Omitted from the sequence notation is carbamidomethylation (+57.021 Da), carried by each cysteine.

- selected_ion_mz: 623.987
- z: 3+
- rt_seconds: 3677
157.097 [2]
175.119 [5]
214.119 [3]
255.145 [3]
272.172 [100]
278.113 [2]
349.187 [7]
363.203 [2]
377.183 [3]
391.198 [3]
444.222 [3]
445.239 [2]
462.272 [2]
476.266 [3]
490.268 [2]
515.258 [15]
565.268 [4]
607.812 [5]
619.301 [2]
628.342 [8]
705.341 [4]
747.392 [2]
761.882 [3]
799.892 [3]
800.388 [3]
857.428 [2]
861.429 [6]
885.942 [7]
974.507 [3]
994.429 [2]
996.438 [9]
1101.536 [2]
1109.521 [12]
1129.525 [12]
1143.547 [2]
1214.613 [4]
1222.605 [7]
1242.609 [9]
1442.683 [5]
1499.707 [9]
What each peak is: 272.172 (y2), 515.258 (y5), 1129.525 (b11), 1242.609 (b12), 628.342 (y6), 885.942 (y17++), 349.187 (a4), 175.119 (y1), 1214.613 (a12), 391.198 (int GGYI), 377.183 (b4), 214.119 (b3), 444.222 (y4), 255.145 (y2-NH3), 462.272 (a5), 857.428 (y16++), 278.113 (int GGY), 157.097 (b2), 490.268 (b5), 747.392 (y14++), 1101.536 (a11)
Proposed sequence: VGGYILGEFGNLIAGDPR with a sodium ion in place of a proton (+21.982 Da); the site is not settled
Confidence in the match: very likely

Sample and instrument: In terms of species, the sample is from Homo sapiens. Peptides were generated by digestion with trypsin. MS instrument: Orbitrap Fusion Lumos | fragmentation: HCD.